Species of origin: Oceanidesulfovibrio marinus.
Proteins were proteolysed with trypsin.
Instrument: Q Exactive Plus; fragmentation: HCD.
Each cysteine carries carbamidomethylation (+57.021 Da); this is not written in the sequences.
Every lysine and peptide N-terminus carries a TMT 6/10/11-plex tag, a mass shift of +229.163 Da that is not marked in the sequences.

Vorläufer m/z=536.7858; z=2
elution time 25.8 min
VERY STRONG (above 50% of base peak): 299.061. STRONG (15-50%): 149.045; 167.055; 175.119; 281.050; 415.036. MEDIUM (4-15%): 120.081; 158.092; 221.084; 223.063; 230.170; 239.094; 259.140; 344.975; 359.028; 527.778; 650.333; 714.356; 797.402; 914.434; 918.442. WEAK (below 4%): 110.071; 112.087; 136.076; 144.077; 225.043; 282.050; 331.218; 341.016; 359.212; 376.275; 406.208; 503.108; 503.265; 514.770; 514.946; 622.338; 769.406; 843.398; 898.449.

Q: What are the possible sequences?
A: EGSFFTR
Estimated probability: 99%
Alternative assignments: none found

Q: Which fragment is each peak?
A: 112.087 -> imm. R-NH3; 120.081 -> imm. F; 158.092 -> y1-NH3; 175.119 -> y1; 230.170 -> tag ion; 259.140 -> y2-NH3; 331.218 -> a1; 359.212 -> b1; 406.208 -> y3-NH3; 503.265 -> b3; 527.778 -> prec-H2O++; 622.338 -> a4; 650.333 -> b4; 714.356 -> y6; 769.406 -> a5; 797.402 -> b5; 898.449 -> b6